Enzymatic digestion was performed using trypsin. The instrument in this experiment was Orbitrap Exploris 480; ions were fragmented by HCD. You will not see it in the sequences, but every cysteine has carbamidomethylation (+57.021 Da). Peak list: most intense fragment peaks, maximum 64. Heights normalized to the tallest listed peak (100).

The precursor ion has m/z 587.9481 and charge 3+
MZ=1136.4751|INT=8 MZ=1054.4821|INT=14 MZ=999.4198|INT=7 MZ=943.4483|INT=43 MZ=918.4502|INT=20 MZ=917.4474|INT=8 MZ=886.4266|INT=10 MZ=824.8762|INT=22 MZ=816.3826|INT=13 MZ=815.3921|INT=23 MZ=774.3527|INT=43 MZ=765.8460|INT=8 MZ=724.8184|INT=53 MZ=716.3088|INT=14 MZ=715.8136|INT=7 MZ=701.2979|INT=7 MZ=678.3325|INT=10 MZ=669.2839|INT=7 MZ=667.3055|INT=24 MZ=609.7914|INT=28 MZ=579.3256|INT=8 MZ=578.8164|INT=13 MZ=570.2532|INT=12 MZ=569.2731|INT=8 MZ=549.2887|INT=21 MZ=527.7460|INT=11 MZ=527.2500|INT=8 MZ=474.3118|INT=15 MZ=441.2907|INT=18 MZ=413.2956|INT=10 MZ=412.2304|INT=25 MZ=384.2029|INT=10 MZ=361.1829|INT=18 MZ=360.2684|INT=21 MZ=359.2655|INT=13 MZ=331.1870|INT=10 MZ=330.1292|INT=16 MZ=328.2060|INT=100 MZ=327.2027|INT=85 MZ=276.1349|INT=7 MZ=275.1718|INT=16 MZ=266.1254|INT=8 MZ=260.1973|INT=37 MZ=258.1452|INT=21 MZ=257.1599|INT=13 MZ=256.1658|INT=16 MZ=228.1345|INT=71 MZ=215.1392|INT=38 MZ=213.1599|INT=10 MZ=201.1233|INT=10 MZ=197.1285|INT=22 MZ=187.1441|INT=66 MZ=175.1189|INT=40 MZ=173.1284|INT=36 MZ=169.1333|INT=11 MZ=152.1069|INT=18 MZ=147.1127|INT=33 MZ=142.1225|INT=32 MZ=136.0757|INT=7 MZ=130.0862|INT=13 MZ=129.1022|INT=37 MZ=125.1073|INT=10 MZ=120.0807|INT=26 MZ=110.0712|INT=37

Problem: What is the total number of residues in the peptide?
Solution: It has 15 residues.

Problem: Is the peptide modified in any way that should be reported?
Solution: Nope.

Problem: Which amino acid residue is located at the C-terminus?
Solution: That is lysine (K).

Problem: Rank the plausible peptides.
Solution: LTVDDFQGAHEHHQK [very high]

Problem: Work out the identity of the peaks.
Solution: 147.1127 is y1; 275.1718 is y2; 412.2304 is y3; 549.2887 is y4; 678.3325 is y5; 815.3921 is y6; 886.4266 is y7; 943.4483 is y8; 609.7914 is y10^2; 667.3055 is y11^2; 724.8184 is y12^2; 774.3527 is y13^2; 824.8762 is y14^2; 215.1392 is b2; 129.1022 is y1-H2O; 130.0862 is y1-NH3; 257.1599 is y2-H2O; 258.1452 is y2-NH3; 1054.4821 is y9-NH3; 527.2500 is y9-H2O^2; 527.7460 is y9-NH3^2; 715.8136 is y12-H2O^2; 716.3088 is y12-NH3^2; 765.8460 is y13-NH3^2; 197.1285 is b2-H2O; 187.1441 is a2; 173.1284 is internal TV-CO; 201.1233 is internal TV; 266.1254 is internal HQ; 276.1349 is internal FQ; 330.1292 is internal VDD; 110.0712 is immonium H; 120.0807 is immonium F

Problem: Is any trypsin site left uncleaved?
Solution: Zero missed sites.

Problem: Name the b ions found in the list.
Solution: b2.

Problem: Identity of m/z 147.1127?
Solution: The ion observed at m/z 147.1127 is y1. It represents the last residue (K), charge 1+.

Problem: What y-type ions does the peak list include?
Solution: y1, y2, y3, y4, y5, y6, y7, y8, y10, y11, y12, y13 and y14.